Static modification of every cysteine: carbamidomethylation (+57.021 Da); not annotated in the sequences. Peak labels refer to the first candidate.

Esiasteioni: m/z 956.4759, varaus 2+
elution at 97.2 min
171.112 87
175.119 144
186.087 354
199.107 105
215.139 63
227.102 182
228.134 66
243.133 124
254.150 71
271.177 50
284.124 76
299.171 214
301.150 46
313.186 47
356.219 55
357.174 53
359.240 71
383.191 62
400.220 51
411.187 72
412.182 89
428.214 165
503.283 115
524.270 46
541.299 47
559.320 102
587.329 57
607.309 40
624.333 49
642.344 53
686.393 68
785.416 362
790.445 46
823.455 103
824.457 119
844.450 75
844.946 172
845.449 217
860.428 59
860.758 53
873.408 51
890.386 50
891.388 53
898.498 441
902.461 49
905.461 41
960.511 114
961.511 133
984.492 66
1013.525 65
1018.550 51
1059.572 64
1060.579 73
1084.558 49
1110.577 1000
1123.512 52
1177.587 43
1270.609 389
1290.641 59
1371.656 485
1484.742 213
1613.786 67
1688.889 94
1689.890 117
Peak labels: 175.119 is y1+, 186.087 is b2+, 199.107 is internal-PE-CO, 215.139 is internal-LT, 227.102 is internal-PE, 228.134 is internal-NL, 243.133 is internal-LE, 271.177 is a3+, 299.171 is b3+, 356.219 is internal-LEL, 357.174 is internal-NLE, 359.240 is y3+, 400.220 is a4+, 411.187 is b4-NH3+, 428.214 is b4+, 524.270 is b5-NH3+, 541.299 is b5+, 559.320 is y5+, 624.333 is b6-H2O+, 642.344 is b6+, 785.416 is y7+, 898.498 is y8+, 1013.525 is y9+, 1110.577 is y10+, 1270.609 is y11+, 1371.656 is y12+, 1484.742 is y13+, 1613.786 is y14+
Candidate peptides:
1. ANLELTCPDLPEAEIAR, probability 99%
Theoretical neutral mass: 1910.9408 Da | Mass error: -1.8 ppm | Share of listed intensity explained: 65% | Cleavages seen: 12 of 16 | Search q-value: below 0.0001 | Protein: Lipid A biosynthesis lauroyl acyltransferase, putative (SPO2310, Q5LR22) | Position in protein: 61-77 | Species: Ruegeria pomeroyi | Precursor neutral mass: 1910.937 Da

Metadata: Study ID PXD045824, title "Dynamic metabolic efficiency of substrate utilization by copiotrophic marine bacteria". The study's record names Alteromonas macleodii and Ruegeria pomeroyi DSS-3. Enzyme used for proteolysis: trypsin. Spectrometer: Orbitrap Fusion.